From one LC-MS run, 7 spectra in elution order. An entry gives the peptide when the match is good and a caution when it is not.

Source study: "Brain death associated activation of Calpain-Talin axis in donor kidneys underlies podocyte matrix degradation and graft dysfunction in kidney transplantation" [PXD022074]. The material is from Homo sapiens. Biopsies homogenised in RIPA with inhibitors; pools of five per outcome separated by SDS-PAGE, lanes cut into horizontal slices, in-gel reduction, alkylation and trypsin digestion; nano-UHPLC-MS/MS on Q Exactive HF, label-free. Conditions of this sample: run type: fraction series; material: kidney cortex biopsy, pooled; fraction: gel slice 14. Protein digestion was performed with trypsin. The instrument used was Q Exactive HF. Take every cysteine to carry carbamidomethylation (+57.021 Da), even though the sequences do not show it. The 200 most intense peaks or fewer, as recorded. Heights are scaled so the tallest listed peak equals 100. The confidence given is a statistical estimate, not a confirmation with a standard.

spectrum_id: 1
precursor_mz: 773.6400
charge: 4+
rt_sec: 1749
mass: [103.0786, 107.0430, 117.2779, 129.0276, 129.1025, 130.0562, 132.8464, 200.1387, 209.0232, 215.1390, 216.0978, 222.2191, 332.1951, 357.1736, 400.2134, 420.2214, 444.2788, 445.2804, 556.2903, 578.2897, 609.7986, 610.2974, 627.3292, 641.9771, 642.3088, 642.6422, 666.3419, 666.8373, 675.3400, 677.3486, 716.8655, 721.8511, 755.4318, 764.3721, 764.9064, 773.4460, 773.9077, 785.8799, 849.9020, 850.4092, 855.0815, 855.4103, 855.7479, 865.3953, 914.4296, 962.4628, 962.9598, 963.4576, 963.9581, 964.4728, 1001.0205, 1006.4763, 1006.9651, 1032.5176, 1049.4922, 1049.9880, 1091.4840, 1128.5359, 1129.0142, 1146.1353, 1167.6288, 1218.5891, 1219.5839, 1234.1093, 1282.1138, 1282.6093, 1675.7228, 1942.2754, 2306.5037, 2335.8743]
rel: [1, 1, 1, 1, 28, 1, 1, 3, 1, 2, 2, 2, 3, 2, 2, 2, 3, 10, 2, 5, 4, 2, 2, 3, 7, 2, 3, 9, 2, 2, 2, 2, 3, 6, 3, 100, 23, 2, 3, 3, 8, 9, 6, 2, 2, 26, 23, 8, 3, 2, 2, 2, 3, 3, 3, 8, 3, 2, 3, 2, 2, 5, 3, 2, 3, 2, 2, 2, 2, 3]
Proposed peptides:
  AKAEKPPLSASSPQQRPPEPETGESAGTSR selected as M+1 [40%]
  AKAEKPPLSASSPQ(+0.98)QRPPEPETGESAGTSR [40%]
  AKAEKPPLSASSPQQ(+0.98)RPPEPETGESAGTSR [10%]
Species: Homo sapiens
Assignments for the first candidate: 200.1387 (b2) | 216.0978 (int. SAG) | 400.2134 (b4) | 420.2214 (y4) | 578.2897 (y6) | 641.9771 (y18³⁺) | 642.3088 (y18³⁺ isotope) | 642.6422 (y18³⁺ 2nd isotope) | 785.8799 (y15²⁺) | 849.9020 (y16²⁺) | 850.4092 (y16²⁺ isotope) | 855.0815 (y25³⁺) | 855.4103 (y25³⁺ isotope) | 855.7479 (y25³⁺ 2nd isotope) | 865.3953 (y9) | 962.4628 (y18²⁺) | 962.9598 (y18²⁺ isotope) | 963.4576 (y18²⁺ 2nd isotope) | 963.9581 (y18²⁺ 3rd isotope) | 964.4728 (y28³⁺) | 1049.4922 (y20²⁺) | 1049.9880 (y20²⁺ isotope) | 1091.4840 (y11) | 1128.5359 (y22²⁺) | 1167.6288 (b12) | 1282.1138 (y25²⁺) | 1282.6093 (y25²⁺ isotope)

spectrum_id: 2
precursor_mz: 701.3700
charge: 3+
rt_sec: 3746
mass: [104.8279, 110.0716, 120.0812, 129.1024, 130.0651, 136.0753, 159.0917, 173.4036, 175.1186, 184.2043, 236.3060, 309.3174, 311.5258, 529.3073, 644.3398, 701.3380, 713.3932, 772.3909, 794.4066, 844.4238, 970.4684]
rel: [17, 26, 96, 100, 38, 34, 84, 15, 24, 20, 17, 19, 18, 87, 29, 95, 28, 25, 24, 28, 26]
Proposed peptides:
  SREVLQMWSVLQDGPISR selected as M+1 [90%]
Species: Homo sapiens
Assignments: 159.0917 (W immonium) | 175.1186 (y1) | 529.3073 (y5) | 644.3398 (y6) | 713.3932 (b6) | 772.3909 (y7) | 844.4238 (b7)

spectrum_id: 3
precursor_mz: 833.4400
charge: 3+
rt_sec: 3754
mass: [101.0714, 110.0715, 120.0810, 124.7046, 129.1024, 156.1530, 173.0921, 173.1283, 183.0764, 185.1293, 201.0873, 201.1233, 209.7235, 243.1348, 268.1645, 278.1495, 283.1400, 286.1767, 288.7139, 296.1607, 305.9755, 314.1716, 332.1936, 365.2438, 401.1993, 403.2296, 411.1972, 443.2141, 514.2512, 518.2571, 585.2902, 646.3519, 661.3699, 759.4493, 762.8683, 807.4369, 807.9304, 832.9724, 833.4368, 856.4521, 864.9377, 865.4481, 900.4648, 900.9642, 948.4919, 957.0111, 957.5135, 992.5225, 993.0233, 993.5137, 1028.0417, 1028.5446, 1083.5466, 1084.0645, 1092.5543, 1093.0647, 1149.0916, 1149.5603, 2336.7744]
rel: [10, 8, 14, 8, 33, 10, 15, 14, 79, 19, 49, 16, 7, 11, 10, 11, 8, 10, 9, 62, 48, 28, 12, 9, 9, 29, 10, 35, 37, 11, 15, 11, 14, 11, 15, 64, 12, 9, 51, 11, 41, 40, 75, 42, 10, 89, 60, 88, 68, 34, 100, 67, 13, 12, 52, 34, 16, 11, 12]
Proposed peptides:
  LSLSNMHTAQLELTQANLQKEK selected as M+1 [60%]
Assignments: 101.0714 (Q immonium) | 110.0715 (H immonium) | 129.1024 (y1-H2O) | 173.1283 (a2) | 201.1233 (b2) | 759.4493 (y6) | 807.4369 (y14²⁺) | 1083.5466 (b10) | 1084.0645 (y19-NH3²⁺) | 1092.5543 (y19²⁺) | 1093.0647 (y19²⁺ isotope) | 1149.0916 (y20²⁺)

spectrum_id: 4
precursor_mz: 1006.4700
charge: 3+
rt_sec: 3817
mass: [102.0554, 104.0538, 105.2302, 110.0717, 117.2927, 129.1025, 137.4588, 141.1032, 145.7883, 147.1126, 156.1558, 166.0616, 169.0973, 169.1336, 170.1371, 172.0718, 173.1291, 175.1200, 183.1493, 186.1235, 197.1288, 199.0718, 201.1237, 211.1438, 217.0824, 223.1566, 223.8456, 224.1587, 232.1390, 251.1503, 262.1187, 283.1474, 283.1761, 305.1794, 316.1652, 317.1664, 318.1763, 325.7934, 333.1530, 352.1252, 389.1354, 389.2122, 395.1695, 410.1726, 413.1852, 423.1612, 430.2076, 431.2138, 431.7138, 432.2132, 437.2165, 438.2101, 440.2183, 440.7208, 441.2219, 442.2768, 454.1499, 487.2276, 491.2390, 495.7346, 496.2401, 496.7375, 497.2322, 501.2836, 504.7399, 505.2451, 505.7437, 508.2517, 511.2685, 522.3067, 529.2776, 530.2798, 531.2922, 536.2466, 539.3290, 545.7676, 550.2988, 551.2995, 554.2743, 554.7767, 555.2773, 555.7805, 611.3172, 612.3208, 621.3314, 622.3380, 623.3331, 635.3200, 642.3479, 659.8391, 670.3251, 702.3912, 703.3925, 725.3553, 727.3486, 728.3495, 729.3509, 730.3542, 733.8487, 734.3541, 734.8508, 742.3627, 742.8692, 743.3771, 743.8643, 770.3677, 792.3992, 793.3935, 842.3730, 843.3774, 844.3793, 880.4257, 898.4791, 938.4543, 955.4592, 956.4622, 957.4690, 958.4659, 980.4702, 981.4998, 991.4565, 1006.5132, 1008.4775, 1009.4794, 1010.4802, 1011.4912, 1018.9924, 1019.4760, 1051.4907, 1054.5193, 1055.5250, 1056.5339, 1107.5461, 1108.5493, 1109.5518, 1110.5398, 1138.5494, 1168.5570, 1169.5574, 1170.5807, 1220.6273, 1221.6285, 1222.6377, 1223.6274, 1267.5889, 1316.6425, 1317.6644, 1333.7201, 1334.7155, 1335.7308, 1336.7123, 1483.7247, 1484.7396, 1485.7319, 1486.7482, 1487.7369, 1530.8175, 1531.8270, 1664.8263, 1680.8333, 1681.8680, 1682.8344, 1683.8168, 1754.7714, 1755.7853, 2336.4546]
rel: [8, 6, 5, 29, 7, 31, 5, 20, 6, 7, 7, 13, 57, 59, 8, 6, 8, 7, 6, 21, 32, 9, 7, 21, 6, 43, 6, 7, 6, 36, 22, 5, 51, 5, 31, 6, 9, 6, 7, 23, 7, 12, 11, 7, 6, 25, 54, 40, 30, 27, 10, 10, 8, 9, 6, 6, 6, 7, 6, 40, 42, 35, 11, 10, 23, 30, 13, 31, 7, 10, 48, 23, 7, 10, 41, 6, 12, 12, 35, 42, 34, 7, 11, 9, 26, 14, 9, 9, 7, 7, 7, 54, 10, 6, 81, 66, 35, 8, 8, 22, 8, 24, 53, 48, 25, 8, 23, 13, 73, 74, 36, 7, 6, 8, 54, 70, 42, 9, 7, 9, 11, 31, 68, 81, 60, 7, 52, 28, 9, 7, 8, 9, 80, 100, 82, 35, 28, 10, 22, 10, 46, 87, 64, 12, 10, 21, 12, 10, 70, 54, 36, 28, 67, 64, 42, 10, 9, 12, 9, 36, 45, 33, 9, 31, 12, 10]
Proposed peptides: not identified

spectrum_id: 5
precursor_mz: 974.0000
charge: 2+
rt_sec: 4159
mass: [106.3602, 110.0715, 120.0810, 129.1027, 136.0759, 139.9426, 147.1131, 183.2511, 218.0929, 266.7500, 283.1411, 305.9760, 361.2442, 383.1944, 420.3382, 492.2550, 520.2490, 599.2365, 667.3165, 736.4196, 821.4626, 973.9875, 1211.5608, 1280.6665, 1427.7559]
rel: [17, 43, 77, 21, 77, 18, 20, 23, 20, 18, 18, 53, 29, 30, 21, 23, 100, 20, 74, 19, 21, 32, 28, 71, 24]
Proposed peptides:
  (+26.02)-LNEHFLNTTDFLDTIK [40%]
Assignments: 110.0715 (H immonium) | 120.0810 (F immonium) | 129.1027 (y1-H2O) | 147.1131 (y1) | 361.2442 (y3) | 383.1944 (b3) | 492.2550 (a4) | 520.2490 (b4) | 667.3165 (b5) | 736.4196 (y6) | 973.9875 (precursor²⁺) | 1211.5608 (b10) | 1280.6665 (y11)

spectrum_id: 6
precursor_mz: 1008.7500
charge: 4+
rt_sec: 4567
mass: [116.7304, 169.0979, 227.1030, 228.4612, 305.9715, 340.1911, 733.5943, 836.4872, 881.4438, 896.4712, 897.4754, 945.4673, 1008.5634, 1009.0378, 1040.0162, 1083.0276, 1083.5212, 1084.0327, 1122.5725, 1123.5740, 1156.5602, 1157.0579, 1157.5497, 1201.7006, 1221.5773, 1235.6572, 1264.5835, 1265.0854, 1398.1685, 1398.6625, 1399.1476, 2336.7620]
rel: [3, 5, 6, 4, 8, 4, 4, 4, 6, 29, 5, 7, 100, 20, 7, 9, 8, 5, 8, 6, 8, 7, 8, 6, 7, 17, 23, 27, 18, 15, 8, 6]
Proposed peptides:
  FRFNFLAPELPAVSEFSTSETMGHSADRLAAAFAVSR selected as M+2 [60%]
Assignments: 169.0979 (int. AP) | 227.1030 (int. PE) | 896.4712 (b7) | 897.4754 (b7 isotope) | 945.4673 (y18²⁺) | 1083.0276 (y21²⁺) | 1083.5212 (y21²⁺ isotope) | 1122.5725 (b9) | 1123.5740 (b9 isotope) | 1156.5602 (y22²⁺) | 1157.0579 (y22²⁺ isotope) | 1157.5497 (y22²⁺ 2nd isotope) | 1235.6572 (b10) | 1264.5835 (y24²⁺) | 1265.0854 (y24²⁺ isotope) | 1398.1685 (y27²⁺) | 1398.6625 (y27²⁺ isotope)

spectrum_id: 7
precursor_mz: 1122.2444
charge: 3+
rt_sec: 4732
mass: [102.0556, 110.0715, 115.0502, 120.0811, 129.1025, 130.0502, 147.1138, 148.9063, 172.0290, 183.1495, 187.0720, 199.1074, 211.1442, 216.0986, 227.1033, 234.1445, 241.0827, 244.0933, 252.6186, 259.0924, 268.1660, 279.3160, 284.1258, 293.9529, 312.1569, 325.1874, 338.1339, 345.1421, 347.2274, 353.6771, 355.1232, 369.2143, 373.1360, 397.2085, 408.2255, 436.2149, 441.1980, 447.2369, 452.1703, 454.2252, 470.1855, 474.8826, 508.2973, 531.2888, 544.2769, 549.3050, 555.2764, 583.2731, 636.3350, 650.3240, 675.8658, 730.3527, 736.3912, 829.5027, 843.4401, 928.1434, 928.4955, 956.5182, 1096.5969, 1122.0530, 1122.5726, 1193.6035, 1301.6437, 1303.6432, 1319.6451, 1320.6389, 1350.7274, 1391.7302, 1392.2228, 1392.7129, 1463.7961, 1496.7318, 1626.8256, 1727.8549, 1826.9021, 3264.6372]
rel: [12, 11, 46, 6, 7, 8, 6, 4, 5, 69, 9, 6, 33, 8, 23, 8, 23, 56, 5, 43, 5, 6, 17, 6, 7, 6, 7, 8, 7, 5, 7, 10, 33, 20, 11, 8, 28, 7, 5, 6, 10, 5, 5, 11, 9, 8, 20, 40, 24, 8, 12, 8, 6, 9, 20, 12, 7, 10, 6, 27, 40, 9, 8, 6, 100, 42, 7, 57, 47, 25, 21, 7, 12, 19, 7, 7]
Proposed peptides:
  GGEEPLPEGLFWLLVTGHIPTEEQVSW(+15.99)LSK [90%]
Species: Homo sapiens
Assignments: 102.0556 (E immonium) | 110.0715 (H immonium) | 115.0502 (b2) | 120.0811 (F immonium) | 129.1025 (y1-H2O) | 147.1138 (y1) | 183.1495 (int. PL-CO) | 187.0720 (int. GE) | 199.1074 (int. PT) | 211.1442 (int. PL) | 216.0986 (a3) | 227.1033 (int. EP) | 234.1445 (y2) | 241.0827 (int. EE-H2O) | 244.0933 (b3) | 259.0924 (int. EE) | 284.1258 (int. PEG) | 345.1421 (a4) | 347.2274 (y3) | 355.1232 (b4-H2O) | 373.1360 (b4) | 397.2085 (int. LPEG) | 447.2369 (int. LFW) | 452.1703 (b5-H2O) | 470.1855 (b5) | 531.2888 (y4-H2O) | 544.2769 (int. PEGLF) | 549.3050 (y4) | 555.2764 (a6) | 583.2731 (b6) | 636.3350 (y5) | 730.3527 (int. PEGLFW) | 1193.6035 (y20²⁺) | 1301.6437 (y11-H2O) | 1319.6451 (y11) | 1320.6389 (y11 isotope) | 1391.7302 (y24²⁺) | 1392.2228 (y24²⁺ isotope) | 1392.7129 (y24²⁺ 2nd isotope) | 1626.8256 (y14) | 1727.8549 (y15) | 1826.9021 (y16)